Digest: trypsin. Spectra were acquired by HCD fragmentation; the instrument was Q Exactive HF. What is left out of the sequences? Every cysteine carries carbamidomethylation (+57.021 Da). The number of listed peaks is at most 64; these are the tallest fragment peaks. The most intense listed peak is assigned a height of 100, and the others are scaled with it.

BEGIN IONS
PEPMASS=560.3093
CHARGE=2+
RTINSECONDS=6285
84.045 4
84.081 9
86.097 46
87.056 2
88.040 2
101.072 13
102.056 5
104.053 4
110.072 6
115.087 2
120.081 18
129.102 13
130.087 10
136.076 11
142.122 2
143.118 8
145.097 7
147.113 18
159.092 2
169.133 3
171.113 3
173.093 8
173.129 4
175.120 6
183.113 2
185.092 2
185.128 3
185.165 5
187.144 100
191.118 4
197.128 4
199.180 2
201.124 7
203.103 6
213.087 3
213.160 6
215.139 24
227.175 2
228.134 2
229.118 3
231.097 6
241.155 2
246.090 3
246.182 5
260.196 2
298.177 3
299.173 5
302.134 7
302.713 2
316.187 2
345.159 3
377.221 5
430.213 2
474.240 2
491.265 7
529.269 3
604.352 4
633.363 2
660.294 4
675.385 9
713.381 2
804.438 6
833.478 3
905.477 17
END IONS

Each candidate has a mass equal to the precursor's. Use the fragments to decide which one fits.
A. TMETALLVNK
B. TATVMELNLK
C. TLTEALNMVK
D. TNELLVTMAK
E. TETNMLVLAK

C, sequence TLTEALNMVK. Match counts for b and y ions: 1 for A, 3 for B, 9 for C, 1 for D and 2 for E.

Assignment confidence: 99%
Labelled peaks: immonium E-H2O = 84.045; immonium K-NH3 = 84.081; immonium L/I = 86.097; immonium N = 87.056; immonium E = 102.056; immonium M = 104.053; y1-H2O+ = 129.102; y1-NH3+ = 130.087; y1+ = 147.113; int AL = 185.128; a2+ = 187.144; b2-H2O+ = 197.128; int TE-CO = 203.103; int TE-H2O = 213.087; b2+ = 215.139; int LN = 228.134; int TE = 231.097; int NM = 246.090; y2+ = 246.182; b3-H2O+ = 298.177; int ALN = 299.173; int TEA = 302.134; b3+ = 316.187; int NMV = 345.159; y3+ = 377.221; int ALNM = 430.213; y4-NH3+ = 474.240; y4+ = 491.265; y5+ = 604.352; y6+ = 675.385; y8+ = 905.477